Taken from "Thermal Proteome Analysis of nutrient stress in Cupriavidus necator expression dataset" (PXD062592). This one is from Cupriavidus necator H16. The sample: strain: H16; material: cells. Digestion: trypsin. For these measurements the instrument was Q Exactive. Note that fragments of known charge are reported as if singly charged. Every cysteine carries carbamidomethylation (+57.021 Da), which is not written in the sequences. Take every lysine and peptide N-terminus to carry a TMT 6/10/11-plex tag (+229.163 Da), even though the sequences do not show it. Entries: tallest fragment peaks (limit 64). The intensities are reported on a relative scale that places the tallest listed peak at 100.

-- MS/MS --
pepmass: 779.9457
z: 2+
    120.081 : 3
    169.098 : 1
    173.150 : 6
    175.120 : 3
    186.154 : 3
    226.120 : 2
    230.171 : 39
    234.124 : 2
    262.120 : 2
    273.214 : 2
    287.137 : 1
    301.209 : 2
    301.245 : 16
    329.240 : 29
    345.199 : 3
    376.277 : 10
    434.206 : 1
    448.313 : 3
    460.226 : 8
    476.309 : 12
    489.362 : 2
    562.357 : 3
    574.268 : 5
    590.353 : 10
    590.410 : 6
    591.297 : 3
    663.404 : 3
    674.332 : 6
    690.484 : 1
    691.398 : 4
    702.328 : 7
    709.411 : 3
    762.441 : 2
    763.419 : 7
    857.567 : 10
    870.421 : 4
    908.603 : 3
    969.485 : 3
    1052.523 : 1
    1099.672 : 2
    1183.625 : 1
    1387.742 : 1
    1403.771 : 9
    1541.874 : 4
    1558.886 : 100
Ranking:
  DDNQPAVTIK, 0.99
Modifications: only the fixed ones
Calculated monoisotopic mass: 1557.8768 Da
Precursor error: +0.0 ppm
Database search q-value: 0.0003
From protein: Chaperone protein DnaK (dnaK, Q0K757)
Location: 431-440
Organism: Cupriavidus necator
Residues whose order the peaks leave open: P5-A6
Explained peaks: 376.277: y1 | 489.362: y2 | 590.410: y3 | 857.567: y6 | 1099.672: y8 | 345.199: b1 | 460.226: b2 | 574.268: b3 | 702.328: b4 | 870.421: b6 | 969.485: b7 | 1183.625: b9 | 1052.523: b8-H2O | 674.332: a4 | 1558.886: p | 230.171: tag ion